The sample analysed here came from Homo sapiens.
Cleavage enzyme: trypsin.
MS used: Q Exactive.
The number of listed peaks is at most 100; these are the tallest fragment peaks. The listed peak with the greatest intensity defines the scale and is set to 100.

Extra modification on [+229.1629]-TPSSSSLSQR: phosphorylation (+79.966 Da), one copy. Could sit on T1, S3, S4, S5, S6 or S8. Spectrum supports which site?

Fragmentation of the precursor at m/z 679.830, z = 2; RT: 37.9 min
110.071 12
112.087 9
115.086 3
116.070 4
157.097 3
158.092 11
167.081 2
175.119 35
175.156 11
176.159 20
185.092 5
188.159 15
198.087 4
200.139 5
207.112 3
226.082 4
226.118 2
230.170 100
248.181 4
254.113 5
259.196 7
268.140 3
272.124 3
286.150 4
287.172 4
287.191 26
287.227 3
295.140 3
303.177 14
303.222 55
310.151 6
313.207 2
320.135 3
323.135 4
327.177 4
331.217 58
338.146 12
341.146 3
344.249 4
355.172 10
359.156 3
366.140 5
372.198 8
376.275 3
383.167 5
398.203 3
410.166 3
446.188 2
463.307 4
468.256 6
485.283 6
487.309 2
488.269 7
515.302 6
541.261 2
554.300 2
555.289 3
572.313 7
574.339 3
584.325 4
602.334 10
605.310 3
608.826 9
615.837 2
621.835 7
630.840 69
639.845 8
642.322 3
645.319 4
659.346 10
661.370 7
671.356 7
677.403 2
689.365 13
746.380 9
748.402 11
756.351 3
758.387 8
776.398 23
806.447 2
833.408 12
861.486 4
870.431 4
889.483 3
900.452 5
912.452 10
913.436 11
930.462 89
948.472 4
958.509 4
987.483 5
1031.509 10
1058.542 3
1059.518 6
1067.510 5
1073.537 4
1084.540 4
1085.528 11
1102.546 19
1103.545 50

The observation of b6 at 776.398 and b7 at 889.483 is consistent with S8 and inconsistent with S6. The modification must be on S8, not on S5, to fit b5 at 689.365, b6 at 776.398 and b7 at 889.483. The modification must be on S8, not on S4, to fit b4 at 602.334, b5 at 689.365 and b6 at 776.398. The modified residue is S8: [+229.1629]-TPSSSSLS[+79.9663]QR.

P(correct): 0.99
Fragment assignments:
  175.119 y1
  303.177 y2
  331.217 b1
  515.302 b3
  602.334 b4
  689.365 b5
  776.398 b6
  889.483 b7
  158.092 y1-NH3
  286.150 y2-NH3
  372.198 y3-H3PO4
  485.283 y4-H3PO4
  572.313 y5-H3PO4
  659.346 y6-H3PO4
  746.380 y7-H3PO4
  833.408 y8-H3PO4
  930.462 y9-H3PO4
  584.325 b4-H2O
  671.356 b5-H2O
  758.387 b6-H2O
  958.509 b8-H3PO4
  303.222 a1
  487.309 a3
  574.339 a4
  661.370 a5
  748.402 a6
  861.486 a7
  630.840 precursor-H3PO4++
  157.097 internal PS-CO
  167.081 internal PS-H2O
  185.092 internal PS
  254.113 internal PSS-H2O
  272.124 internal PSS
  359.156 internal PSSS
  446.188 internal PSSSS
  112.087 imm(R-NH3)
  230.170 tag ion